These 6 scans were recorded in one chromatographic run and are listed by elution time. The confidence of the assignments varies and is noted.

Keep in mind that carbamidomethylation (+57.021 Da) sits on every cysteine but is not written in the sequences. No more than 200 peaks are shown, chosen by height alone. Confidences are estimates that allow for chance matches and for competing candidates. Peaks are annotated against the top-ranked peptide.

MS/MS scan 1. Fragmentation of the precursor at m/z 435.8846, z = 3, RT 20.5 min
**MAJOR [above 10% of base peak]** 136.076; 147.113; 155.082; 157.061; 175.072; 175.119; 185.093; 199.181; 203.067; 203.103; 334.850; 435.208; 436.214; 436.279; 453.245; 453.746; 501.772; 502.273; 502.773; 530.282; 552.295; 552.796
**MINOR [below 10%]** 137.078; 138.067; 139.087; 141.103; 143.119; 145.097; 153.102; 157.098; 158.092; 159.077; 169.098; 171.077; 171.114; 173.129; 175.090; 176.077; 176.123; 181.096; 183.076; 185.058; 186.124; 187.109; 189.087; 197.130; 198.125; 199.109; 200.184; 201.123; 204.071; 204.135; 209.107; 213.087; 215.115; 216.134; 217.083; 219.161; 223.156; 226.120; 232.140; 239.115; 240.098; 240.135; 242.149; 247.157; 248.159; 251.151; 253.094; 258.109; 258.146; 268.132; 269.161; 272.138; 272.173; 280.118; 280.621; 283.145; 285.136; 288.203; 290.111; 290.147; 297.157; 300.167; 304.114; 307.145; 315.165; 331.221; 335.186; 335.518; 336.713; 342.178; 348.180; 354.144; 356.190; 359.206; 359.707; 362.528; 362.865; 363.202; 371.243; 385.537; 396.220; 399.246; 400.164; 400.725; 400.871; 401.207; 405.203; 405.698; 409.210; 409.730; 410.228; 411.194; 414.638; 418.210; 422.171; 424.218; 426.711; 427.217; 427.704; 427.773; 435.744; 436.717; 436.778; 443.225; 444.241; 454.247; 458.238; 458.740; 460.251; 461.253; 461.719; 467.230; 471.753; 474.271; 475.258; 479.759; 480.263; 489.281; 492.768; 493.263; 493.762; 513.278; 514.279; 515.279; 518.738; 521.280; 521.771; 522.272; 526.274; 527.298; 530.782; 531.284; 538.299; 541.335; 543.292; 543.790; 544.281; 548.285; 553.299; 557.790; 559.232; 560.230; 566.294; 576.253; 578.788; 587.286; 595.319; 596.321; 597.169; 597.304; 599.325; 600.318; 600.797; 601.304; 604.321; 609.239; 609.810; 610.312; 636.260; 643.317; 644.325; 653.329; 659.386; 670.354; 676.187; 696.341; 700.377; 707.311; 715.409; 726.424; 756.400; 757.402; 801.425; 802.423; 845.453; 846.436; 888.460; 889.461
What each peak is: 157.098 PS-CO internal, 158.092 y1-NH3, 171.077 ST-H2O internal, 171.114 TP-CO internal, 175.072 a2, 175.119 y1, 176.077 a2 13C, 176.123 y1 13C, 181.096 TP-H2O internal, 185.058 b2-H2O, 185.093 PS internal, 189.087 ST internal, 199.109 TP internal, 203.067 b2, 203.103 TT internal, 204.071 b2 13C, 217.083 DT internal, 300.167 y5-NH3++, 304.114 b3, 334.850 y9+++, 335.186 y9+++ 13C, 335.518 y9+++ 13C2, 359.206 y6++, 359.707 y6++ 13C, 400.725 y7-H2O++, 409.730 y7++, 410.228 y7++ 13C, 443.225 y4-NH3, 444.241 y8-H2O++, 453.245 y8++, 453.746 y8++ 13C, 454.247 y8++ 13C2, 460.251 y4, 461.253 y4 13C, 492.768 y9-H2O++, 493.263 y9-NH3++, 493.762 y9-NH3++ 13C, 501.772 y9++, 502.273 y9++ 13C, 502.773 y9++ 13C2, 543.292 y10-H2O++, 543.790 y10-H2O++ 13C, 552.295 y10++, 552.796 y10++ 13C, 553.299 y10++ 13C2, 599.325 y5-NH3, 609.810 y11++, 610.312 y11++ 13C, 653.329 p++, 700.377 y6-NH3, 801.425 y7-NH3, 802.423 y7-NH3 13C, 888.460 y8-NH3, 889.461 y8-NH3 13C
Putative peptide: SDTPSTTRPSTR (very strong, 98%)

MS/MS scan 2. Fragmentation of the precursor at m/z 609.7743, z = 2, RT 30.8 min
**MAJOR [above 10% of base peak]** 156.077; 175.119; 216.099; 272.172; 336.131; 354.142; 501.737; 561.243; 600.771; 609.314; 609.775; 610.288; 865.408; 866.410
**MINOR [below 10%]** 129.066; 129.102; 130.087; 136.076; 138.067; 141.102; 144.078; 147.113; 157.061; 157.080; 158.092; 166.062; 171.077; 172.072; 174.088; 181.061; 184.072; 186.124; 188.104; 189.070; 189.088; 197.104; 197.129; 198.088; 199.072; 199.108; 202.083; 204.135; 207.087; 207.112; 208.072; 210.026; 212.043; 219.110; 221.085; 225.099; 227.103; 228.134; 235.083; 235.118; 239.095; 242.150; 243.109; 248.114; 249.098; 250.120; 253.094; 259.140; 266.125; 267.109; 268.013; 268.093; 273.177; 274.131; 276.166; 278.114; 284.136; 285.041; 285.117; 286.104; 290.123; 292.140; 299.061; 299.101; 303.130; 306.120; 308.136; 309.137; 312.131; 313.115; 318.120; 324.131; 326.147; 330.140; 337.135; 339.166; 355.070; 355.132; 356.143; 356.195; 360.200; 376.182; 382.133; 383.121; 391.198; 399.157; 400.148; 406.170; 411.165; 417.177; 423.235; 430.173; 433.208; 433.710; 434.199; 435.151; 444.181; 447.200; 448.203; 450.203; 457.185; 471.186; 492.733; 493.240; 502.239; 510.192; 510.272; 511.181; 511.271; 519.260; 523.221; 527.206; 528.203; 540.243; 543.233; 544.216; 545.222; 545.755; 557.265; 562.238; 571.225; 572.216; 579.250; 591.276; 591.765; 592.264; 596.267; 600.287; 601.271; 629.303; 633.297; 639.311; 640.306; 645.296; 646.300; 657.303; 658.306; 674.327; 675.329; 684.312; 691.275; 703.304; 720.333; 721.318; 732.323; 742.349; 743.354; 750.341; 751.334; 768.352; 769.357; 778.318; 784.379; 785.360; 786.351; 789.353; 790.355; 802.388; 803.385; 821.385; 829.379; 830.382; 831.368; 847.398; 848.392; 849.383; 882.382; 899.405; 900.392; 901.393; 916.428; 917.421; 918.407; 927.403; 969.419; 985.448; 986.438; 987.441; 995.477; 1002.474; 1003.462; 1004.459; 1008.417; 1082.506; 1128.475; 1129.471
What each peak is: none made
Putative peptide: unassigned
Some peaks fit a peptide that may have been co-isolated: TNSNQLNYQH (2+), giving 156.077 y1, 216.099 b2, 284.136 y2, 303.130 b3, 447.200 y3, 561.243 y4, 674.327 y5, 802.388 y6, 916.428 y7, 1003.462 y8

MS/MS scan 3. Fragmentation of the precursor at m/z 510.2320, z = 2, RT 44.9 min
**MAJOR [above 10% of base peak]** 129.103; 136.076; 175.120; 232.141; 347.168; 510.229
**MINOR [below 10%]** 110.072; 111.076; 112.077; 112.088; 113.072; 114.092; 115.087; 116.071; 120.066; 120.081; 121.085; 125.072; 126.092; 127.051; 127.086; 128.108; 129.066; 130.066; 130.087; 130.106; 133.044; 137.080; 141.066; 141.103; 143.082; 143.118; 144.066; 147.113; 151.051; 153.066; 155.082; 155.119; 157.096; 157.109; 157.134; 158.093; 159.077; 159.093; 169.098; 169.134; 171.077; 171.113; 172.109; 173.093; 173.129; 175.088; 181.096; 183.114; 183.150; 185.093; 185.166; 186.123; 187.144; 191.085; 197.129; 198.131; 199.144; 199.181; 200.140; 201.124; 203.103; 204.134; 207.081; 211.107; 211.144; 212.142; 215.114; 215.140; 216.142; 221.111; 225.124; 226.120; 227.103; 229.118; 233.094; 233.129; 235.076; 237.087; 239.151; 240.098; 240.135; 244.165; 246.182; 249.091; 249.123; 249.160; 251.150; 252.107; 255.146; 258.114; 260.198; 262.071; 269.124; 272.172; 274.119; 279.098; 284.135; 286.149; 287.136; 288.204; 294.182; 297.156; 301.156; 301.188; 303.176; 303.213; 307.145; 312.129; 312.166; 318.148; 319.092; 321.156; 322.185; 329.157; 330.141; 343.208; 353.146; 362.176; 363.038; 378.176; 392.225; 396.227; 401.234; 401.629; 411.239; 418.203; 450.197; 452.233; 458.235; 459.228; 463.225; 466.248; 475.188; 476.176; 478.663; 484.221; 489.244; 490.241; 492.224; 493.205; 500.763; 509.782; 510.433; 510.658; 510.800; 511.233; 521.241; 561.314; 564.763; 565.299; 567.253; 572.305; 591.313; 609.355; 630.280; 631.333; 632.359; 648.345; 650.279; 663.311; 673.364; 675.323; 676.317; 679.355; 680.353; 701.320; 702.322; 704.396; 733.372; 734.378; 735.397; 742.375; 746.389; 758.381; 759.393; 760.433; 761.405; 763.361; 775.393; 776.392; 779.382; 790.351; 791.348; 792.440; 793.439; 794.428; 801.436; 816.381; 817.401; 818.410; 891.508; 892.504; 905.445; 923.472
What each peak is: none made
Putative peptide: no reliable match

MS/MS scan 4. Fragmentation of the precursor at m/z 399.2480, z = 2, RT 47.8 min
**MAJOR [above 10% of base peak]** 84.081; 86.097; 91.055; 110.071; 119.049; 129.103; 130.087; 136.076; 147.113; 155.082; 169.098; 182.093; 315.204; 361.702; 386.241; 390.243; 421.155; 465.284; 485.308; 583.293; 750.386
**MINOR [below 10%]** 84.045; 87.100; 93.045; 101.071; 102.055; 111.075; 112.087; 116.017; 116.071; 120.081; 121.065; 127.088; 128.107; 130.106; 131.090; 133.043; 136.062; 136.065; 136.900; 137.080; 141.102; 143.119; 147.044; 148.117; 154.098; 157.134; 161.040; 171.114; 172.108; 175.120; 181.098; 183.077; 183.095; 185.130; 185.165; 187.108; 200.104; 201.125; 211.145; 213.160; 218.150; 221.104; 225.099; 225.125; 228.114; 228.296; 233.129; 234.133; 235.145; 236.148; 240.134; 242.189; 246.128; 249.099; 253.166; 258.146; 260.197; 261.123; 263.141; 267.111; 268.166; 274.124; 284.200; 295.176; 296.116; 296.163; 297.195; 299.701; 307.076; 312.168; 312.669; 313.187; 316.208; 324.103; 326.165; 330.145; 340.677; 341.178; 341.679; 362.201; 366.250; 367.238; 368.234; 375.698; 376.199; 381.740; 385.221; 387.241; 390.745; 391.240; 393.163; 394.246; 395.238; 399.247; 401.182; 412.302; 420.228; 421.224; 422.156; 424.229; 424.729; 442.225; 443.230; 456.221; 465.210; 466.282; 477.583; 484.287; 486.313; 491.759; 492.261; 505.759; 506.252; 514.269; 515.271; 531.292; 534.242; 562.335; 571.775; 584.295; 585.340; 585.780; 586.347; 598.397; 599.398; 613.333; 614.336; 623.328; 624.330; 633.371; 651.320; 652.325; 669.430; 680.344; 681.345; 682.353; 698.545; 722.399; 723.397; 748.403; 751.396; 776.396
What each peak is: none made
Putative peptide: no reliable match

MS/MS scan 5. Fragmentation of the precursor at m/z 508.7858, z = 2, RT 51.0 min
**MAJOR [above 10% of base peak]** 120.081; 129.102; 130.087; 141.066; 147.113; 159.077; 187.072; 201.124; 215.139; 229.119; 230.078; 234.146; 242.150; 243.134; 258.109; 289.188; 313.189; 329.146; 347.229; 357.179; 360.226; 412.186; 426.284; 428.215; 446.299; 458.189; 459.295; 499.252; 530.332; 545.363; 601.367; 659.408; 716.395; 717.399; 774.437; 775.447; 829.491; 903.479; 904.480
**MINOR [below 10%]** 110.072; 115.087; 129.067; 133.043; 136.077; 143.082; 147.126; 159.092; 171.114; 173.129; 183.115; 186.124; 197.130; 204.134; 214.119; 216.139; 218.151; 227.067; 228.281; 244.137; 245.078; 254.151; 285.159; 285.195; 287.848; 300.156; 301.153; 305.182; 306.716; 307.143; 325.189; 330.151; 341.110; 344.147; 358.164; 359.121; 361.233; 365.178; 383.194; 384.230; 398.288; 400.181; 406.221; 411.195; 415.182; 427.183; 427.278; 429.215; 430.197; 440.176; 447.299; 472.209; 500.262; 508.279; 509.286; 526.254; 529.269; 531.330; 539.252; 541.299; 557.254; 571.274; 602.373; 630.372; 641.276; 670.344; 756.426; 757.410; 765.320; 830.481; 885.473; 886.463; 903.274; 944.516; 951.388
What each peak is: none made
Putative peptide: unknown
Some peaks fit a peptide that may have been co-isolated: ADIDAAVAAAK (2+), giving 147.113 y1, 187.072 b2, 218.151 y2, 289.188 y3, 300.156 b3, 360.226 y4, 415.182 b4, 459.295 y5, 530.332 y6, 557.254 b6, 601.367 y7, 716.395 y8

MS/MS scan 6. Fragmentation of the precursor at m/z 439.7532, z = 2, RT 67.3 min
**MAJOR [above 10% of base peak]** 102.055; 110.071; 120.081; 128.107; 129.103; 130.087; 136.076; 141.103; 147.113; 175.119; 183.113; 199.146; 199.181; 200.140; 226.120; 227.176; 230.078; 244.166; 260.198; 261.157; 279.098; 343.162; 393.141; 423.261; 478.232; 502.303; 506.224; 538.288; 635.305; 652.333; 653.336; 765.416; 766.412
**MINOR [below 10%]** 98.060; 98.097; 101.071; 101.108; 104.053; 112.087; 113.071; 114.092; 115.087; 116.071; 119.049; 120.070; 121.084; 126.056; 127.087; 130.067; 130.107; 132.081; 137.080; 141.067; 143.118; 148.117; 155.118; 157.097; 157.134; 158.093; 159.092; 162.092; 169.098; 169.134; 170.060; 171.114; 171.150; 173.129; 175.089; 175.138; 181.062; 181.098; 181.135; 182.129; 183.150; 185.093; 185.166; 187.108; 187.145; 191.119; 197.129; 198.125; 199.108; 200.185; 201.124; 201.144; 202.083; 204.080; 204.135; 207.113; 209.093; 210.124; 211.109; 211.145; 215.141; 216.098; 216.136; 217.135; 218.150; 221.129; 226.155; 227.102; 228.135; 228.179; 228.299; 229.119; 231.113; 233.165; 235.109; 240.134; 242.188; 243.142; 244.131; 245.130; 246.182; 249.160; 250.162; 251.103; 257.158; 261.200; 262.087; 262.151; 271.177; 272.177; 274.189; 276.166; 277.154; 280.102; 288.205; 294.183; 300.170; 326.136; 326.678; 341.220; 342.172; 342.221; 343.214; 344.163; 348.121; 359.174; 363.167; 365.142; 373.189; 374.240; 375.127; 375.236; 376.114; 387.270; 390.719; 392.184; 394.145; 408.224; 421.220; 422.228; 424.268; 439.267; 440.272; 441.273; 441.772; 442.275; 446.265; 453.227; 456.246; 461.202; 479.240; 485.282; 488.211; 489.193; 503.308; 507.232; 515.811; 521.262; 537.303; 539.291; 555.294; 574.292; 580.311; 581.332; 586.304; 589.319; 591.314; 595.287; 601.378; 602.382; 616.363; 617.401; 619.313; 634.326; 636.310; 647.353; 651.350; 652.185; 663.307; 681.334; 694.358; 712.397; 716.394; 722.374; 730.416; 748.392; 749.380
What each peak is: 101.108 immonium K, 129.103 y1-H2O, 130.087 y1-NH3, 130.107 y1-H2O 13C, 136.076 immonium Y, 137.080 immonium Y 13C, 147.113 y1, 148.117 y1 13C, 199.181 a2, 200.140 LN-CO internal, 200.185 a2 13C, 201.144 LN-CO internal 13C, 202.083 ND-CO internal, 227.176 b2, 228.135 LN internal, 228.179 b2 13C, 230.078 ND internal, 242.188 y2-H2O, 249.160 YL-CO internal, 250.162 YL-CO internal 13C, 251.103 DY-CO internal, 260.198 y2, 261.200 y2 13C, 277.154 YL internal, 279.098 DY internal, 280.102 DY internal 13C, 341.220 b3, 343.162 LND internal, 344.163 LND internal 13C, 392.184 DYL internal, 393.141 NDY internal, 394.145 NDY internal 13C, 423.261 y3, 424.268 y3 13C, 456.246 b4, 506.224 LNDY internal, 507.232 LNDY internal 13C, 521.262 y4-NH3, 538.288 y4, 539.291 y4 13C, 591.314 a5, 619.313 b5, 634.326 y5-H2O, 635.305 y5-NH3, 636.310 y5-NH3 13C, 652.333 y5, 653.336 y5 13C, 748.392 y6-NH3, 765.416 y6, 766.412 y6 13C
Putative peptide: LLNDYLK (strong, 95%)

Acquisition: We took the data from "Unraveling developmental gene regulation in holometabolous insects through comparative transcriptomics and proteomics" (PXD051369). Taxon: Bombyx mori. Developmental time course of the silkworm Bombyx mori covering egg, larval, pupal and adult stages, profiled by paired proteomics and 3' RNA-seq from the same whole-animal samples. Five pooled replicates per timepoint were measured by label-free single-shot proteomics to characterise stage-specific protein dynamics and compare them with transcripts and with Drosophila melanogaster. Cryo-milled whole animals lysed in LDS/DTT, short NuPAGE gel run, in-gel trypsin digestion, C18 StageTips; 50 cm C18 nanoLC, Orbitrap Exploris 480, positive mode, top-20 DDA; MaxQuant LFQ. Recorded for this sample: material: whole animal; time: pupa, day 3 post-pupation; stage: pupa. Digestion was done with trypsin. Spectra from Orbitrap Exploris 480, fragmentation method HCD.